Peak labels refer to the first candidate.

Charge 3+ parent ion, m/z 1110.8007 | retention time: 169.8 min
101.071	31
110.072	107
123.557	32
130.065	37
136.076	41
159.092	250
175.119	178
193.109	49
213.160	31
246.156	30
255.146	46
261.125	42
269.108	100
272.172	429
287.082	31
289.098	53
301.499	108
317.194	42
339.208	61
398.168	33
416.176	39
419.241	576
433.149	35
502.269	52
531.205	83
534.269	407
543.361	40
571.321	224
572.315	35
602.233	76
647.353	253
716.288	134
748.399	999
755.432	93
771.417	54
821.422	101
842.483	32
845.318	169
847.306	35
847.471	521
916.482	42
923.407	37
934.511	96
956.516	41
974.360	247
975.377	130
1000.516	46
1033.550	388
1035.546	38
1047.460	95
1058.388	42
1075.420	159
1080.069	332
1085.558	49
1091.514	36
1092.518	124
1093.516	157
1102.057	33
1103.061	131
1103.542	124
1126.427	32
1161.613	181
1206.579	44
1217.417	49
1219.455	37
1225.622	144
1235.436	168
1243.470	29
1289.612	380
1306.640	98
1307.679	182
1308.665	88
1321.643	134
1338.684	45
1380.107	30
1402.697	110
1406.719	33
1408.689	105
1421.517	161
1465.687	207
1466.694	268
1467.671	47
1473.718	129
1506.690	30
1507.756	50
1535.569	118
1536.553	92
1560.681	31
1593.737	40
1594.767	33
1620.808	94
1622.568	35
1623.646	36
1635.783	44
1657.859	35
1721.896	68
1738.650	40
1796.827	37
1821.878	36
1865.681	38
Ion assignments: y1 (175.119) | y2 (272.172) | y3 (419.241) | y4 (534.269) | y5 (647.353) | y6 (748.399) | y7 (847.471) | y8 (1033.550) | y9 (1161.613) | y10 (1321.643) | y11 (1408.689) | y12 (1465.687) | y13 (1593.737) | b2 (269.108) | b3 (416.176) | b4 (531.205) | b5 (602.233) | b6 (716.288) | b7 (845.318) | b8 (974.360) | b9 (1075.420) | b10 (1235.436) | b11 (1421.517) | b12 (1535.569) | b13 (1622.568) | b15 (1865.681) | y2-NH3 (255.146) | b3-H2O (398.168) | b9-NH3 (1058.388) | b10-H2O (1217.417) | int C[Carbamidomethyl]Q (289.098) | int QGSC[Carbamidomethyl] (433.149) | imm(Q) (101.071) | imm(H) (110.072) | imm(W) (159.092) | y12 isotope (1466.694)
ID: HMFDANEETC[Carbamidomethyl]WNSDQGSC[Carbamidomethyl]QWVTLDFPR - 0.90
PTMs: carbamidomethylation on C10 and carbamidomethylation on C18 | Formula: C142H200N40O48S3 | Calculated mass: 3329.3601 Da | Error: +6.1 ppm | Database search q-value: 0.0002 | Organism: Gallus gallus | Observed mass: 3329.380 Da | Order taken from the database: H1-M2

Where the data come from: Experimental condition: organism: Gallus gallus; fraction: high-pH fraction 7. Protein digestion was performed with trypsin. Instrument = Q Exactive; fragmentation = HCD.